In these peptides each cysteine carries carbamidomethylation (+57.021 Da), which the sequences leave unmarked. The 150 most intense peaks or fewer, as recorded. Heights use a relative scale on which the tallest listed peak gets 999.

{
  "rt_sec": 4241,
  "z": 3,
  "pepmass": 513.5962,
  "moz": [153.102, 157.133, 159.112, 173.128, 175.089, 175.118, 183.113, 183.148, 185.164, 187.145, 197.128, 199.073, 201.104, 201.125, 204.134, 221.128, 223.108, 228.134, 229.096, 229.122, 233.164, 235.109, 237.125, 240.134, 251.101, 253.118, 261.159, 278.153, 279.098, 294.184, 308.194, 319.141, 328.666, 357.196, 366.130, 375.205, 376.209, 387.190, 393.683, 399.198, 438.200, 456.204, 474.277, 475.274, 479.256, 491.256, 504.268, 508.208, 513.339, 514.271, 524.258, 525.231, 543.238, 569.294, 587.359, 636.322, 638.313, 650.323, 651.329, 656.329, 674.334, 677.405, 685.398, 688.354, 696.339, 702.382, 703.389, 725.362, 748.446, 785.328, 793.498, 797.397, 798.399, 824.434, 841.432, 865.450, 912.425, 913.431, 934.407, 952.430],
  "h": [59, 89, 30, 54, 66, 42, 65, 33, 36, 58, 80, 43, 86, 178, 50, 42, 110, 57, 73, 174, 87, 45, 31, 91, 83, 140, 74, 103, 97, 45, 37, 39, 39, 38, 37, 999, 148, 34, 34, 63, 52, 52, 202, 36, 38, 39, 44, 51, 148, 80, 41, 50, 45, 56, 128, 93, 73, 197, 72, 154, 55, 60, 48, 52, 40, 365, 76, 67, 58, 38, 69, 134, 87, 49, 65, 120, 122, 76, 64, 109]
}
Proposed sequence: EKESLSYDLVPMK (0.99)
Precursor mass error: -2.0 ppm
Explained intensity: 52%
Cleavages seen: 7 of 12
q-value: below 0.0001
Ion assignments: 375.205 -> y3+ | 702.382 -> y6+ | 474.277 -> y4+ | 201.125 -> int. SL | 656.329 -> b6-H2O+ | 376.209 -> y3+ iso1 | 587.359 -> y5+ | 865.450 -> y7+ | 223.108 -> int. SY-CO | 952.430 -> b8+ | 278.153 -> y2+ | 279.098 -> int. YD | 240.134 -> b2-H2O+ | 251.101 -> int. SY | 197.128 -> int. VP | 703.389 -> y6+ iso1 | 229.096 -> b4-NH3++ | 183.113 -> int. SL-H2O | 934.407 -> b8-H2O+ | 569.294 -> b5-H2O+ | 674.334 -> b6+ | 173.128 -> int. SL-CO | 456.204 -> b4-H2O+ | 294.184 -> y5++ | 524.258 -> b9-H2O++ | 328.666 -> b6-H2O++ | 357.196 -> y3-H2O+ | 366.130 -> int. SYD | 387.190 -> b3+

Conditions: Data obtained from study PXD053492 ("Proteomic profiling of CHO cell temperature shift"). Material from Cricetulus griseus was analysed. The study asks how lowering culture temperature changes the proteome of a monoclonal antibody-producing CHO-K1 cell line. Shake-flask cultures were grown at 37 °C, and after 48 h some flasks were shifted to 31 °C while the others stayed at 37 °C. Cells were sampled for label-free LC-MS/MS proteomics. The sample: strain: CHO-K1 (monoclonal antibody producing); material: cells; medium: SFM-II; treatment: temperature shift to 31 °C. The proteins were cleaved with trypsin. The peptide ions were fragmented by HCD; the mass spectrometer was Orbitrap Eclipse.